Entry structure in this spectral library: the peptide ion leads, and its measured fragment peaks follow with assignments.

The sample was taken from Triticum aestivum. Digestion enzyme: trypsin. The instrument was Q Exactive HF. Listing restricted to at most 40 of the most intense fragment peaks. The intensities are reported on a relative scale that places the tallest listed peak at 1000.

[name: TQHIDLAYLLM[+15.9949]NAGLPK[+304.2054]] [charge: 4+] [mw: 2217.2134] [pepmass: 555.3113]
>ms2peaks
110.071	155 "imm. H"
130.065	205
133.060	75
136.075	650 "imm. Y"
141.102	70
143.100	63
145.100	85
145.109	79
153.109	98
159.091	153
175.119	192
180.101	113
186.087	75 "int. NA"
201.105	63
201.184	267
203.183	71
215.121	68
219.194	219
261.126	58 "int. LM[+15.9949]"
262.086	153 "int. M[+15.9949]N"
274.688	1000 "y2²⁺"
284.178	69
305.211	125 "tag ion"
333.123	59 "int. M[+15.9949]NA"
366.177	65 "int. HID"
367.171	147 "b3"
375.168	67 "int. LM[+15.9949]N"
390.144	67 "int. M[+15.9949]NAG"
404.277	198
451.316	732 "y1"
480.255	86 "b4"
517.362	81
548.368	945 "y2"
595.282	142 "b5"
638.328	81
708.366	161 "b6"
779.402	309 "b7"
832.418	58
942.466	328 "b8"
1055.547	200 "b9"
END
Posterior probability: 99%

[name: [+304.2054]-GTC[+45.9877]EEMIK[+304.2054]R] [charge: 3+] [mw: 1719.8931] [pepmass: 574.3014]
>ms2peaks
104.053	227 "imm. M"
136.075	274
139.086	280
141.093	353
145.100	243
147.109	327
149.116	251
157.097	251
158.092	249 "y1-NH3"
159.091	369
159.103	299
175.118	929 "y1"
201.183	732
203.183	720
205.190	488
219.194	459
221.193	418
223.200	241
305.207	305
362.229	212 "b1"
416.261	478
426.273	269 "y4²⁺"
433.266	1000
451.314	401
544.319	320
546.351	449
584.264	265
615.365	635
633.382	382
708.847	904
729.398	297
741.313	249 "b4"
778.887	304
786.889	206
787.894	343
870.356	441 "b5"
972.482	218
1001.399	234 "b6"
1112.488	221
1416.684	263
END
Posterior probability: 98%

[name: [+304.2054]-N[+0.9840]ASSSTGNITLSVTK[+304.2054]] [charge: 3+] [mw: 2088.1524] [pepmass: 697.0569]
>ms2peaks
141.093	125
145.109	120
175.118	139
187.143	237 "int. IT-CO"
201.184	302
203.183	211
215.138	162 "int. IT"
219.195	346
221.194	213
273.117	105 "int. TGN"
284.159	158
305.208	198 "tag ion"
376.246	122
418.206	97
420.235	362 "b1"
434.251	135
451.315	555 "y1"
494.733	114
552.361	917 "y2"
569.284	190
578.303	182 "b3"
597.315	149
610.804	105
611.296	133
619.808	181
651.430	292 "y3"
664.893	550
665.335	132 "b4"
734.356	176 "b5-H2O"
738.461	603 "y4"
752.372	99 "b5"
755.473	219
851.542	219 "y5"
892.425	107 "b7-H2O"
910.435	277 "b7"
952.590	141 "y6"
1024.474	1000 "b8"
1024.575	136
1137.561	162 "b9"
1220.595	148 "b10-H2O"
END
Posterior probability: 99%

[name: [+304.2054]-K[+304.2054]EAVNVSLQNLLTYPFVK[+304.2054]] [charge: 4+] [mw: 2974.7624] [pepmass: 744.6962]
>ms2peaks
101.071	67 "imm. Q"
136.075	449 "imm. Y"
200.139	74
201.184	146
203.183	63
217.133	207 "int. PF-CO"
219.195	142
243.109	120 "int. QN"
245.128	189 "int. PF"
356.192	70 "int. LQN"
397.756	229 "y4²⁺"
433.779	68 "b2²⁺"
440.267	68
451.315	433 "y1"
469.298	126 "b3²⁺"
518.831	178 "b4²⁺"
550.383	313 "y2"
564.666	97
575.852	421 "b5²⁺"
602.360	183
611.389	79
625.386	391 "b6²⁺"
659.397	70
659.897	473 "b7-H2O²⁺"
668.400	74
668.903	493 "b7²⁺"
697.451	196 "y3"
716.439	277 "b8-H2O²⁺"
725.445	210 "b8²⁺"
733.957	109
788.975	76
789.474	474 "b9²⁺"
794.504	1000 "y4"
837.983	90 "b10-NH3²⁺"
845.993	87
846.495	811 "b10²⁺"
903.036	271 "b11²⁺"
957.566	128 "y5"
1001.097	137 "b13-H2O²⁺"
1058.614	152 "y6"
END
Posterior probability: 99%

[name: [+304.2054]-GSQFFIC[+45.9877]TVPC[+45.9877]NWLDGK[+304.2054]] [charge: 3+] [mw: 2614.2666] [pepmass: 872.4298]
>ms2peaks
103.054	93
143.100	88
145.109	147
159.091	125 "imm. W"
201.183	272
219.062	93 "int. PC[+45.9877]-CO"
219.193	243
247.057	155 "int. PC[+45.9877]"
259.092	101
266.149	133
273.133	97
303.299	112
346.125	109 "int. VPC[+45.9877]"
361.099	259 "int. PC[+45.9877]N"
362.231	154 "b1"
362.700	143
436.233	207
451.315	135 "y1"
493.276	142
508.337	620 "y2"
519.181	132
547.180	110 "int. PC[+45.9877]NW"
577.323	574 "b3"
615.239	106
623.365	512 "y3"
641.813	139 "y8²⁺"
696.393	145 "a4"
724.390	1000 "b4"
736.446	270 "y4"
760.000	107
843.461	187
922.523	147 "y5"
984.549	379 "b6"
985.539	216
1133.532	147 "b7"
1216.571	377 "b8-H2O"
1234.582	123 "b8"
1281.609	88
1282.620	575 "y8"
1315.637	131 "b9-H2O"
END
Posterior probability: 99%

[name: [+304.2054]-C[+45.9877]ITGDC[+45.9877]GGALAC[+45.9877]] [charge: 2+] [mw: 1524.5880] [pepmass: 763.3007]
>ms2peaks
122.009	246
136.075	161
145.100	214
157.133	193 "int. AL-CO"
168.014	213 "y1"
175.119	342
185.128	165 "int. AL"
191.048	176
201.183	204
203.183	150
219.193	195
239.051	237 "y2"
303.274	195
305.209	207 "tag ion"
374.231	311
376.246	165
404.279	254
426.244	337
451.314	187
454.206	306 "b1"
552.215	197
561.297	159
567.289	603 "b2"
604.357	280
650.327	181 "b3-H2O"
660.367	229
668.338	241 "b3"
710.374	223
717.438	197
816.506	196
840.386	630 "b5"
887.487	153
924.466	194
945.551	212
1046.399	200 "b7"
1053.508	300
1103.424	994 "b8"
1146.468	347 "a9"
1174.464	1000 "b9"
1176.456	186
END
Posterior probability: 99%